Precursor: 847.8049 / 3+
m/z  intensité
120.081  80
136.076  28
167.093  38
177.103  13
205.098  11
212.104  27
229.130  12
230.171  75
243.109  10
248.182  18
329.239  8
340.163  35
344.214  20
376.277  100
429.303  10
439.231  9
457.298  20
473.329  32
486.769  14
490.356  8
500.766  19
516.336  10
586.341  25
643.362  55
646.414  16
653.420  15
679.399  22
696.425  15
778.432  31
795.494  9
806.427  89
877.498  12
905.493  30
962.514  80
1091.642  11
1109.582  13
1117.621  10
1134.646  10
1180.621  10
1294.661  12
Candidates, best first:
1. [TMT6plex]-NLEGYVGFANLPNQVYR[Deamidated]K[TMT6plex], 90%
Explained intensity: 82%
Backbone bonds with an ion: 14 of 17
Protein's organism: Mus musculus
Precursor neutral mass: 2540.393 Da
Residues whose order the peaks leave open: P12-Q14, Y16-R17
Peak labels:
- 120.081: F immonium
- 136.076: Y immonium
- 177.103: internal GF-CO
- 205.098: internal GF
- 212.104: internal PN
- 230.171: intact tag
- 243.109: internal NQ
- 340.163: internal PNQ
- 344.214: b1
- 376.277: y1
- 429.303: a2
- 439.231: internal NLPN
- 457.298: b2
- 516.336: y2-NH3
- 586.341: b3
- 643.362: b4
- 679.399: y3-NH3
- 696.425: y3
- 778.432: a5
- 795.494: y4
- 806.427: b5
- 877.498: a6
- 905.493: b6
- 962.514: b7
- 1109.582: b8
- 1117.621: y7-NH3
- 1134.646: y7
- 1180.621: b9
- 1294.661: b10

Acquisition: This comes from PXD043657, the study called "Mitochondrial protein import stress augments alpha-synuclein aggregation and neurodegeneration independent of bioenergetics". The origin of the sample is Mus musculus. Sample conditions: material: spinal cord, Triton X-100 insoluble fraction; extract: 0.5% Triton X-100 insoluble fraction. Protein cleavage by trypsin. Spectra were acquired on Orbitrap Fusion Lumos.